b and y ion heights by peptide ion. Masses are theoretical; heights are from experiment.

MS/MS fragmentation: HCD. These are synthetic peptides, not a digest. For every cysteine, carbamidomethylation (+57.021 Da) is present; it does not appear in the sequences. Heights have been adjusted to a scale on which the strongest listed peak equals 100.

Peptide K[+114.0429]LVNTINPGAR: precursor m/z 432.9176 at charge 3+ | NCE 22
175.119 2 y1;
200.619 8 y4++;
257.640 6 y5++;
303.178 2 y3;
335.698 6 b5++;
356.229 2 b2;
392.240 2 b6++;
400.230 35 y4;
421.728 1 y8++;
455.298 3 b3;
514.273 100 y5;
569.341 6 b4;
627.357 2 y6;
670.388 69 b5;
783.472 8 b6;
897.515 1 b7

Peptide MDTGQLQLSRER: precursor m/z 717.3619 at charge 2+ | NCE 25
175.119 5 y1;
533.202 1 b5;
594.328 100 y10++;
1259.605 4 b11

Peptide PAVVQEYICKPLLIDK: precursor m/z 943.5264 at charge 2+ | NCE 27
169.097 50 b2;
262.140 38 y2;
268.166 100 b3;
367.234 50 b4;
375.224 38 y3;
488.308 12 y4;
495.293 25 b5;
624.335 50 b6;
698.445 62 y6;
760.413 12 y12++;
787.398 38 b7;
809.947 50 y13++;
826.540 25 y7;
859.482 38 y14++;
870.474 38 b15++;
900.483 38 b8;
986.570 50 y8;
1060.513 12 b9;
1099.654 38 y9;
1188.608 25 b10;
1262.718 50 y10;
1391.760 62 y11;
1511.829 12 b13;
1519.819 50 y12;
1618.887 25 y13;
1624.913 12 b14

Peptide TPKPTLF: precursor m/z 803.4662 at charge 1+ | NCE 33
166.086 4 y1;
199.108 53 b2;
279.170 21 y2;
327.203 84 b3;
380.218 6 y3;
424.255 8 b4;
477.271 100 y4;
525.303 17 b5;
605.366 59 y5;
638.387 41 b6;
702.419 13 y6

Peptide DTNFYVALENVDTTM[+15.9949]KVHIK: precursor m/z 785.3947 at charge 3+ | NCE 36
147.113 53 y1;
217.082 71 b2;
260.197 42 y2;
331.125 100 b3;
397.256 87 y3;
478.193 69 b4;
487.279 12 y8++;
496.324 38 y4;
624.419 29 y5;
641.257 8 b5;
651.348 13 y11++;
771.455 10 y6;
772.411 10 y13++;
807.930 35 y14++;
857.464 8 y15++;
872.502 12 y7;
973.550 14 y8;
1088.577 82 y9;
1187.645 16 y10;
1301.688 29 y11;
1430.731 29 y12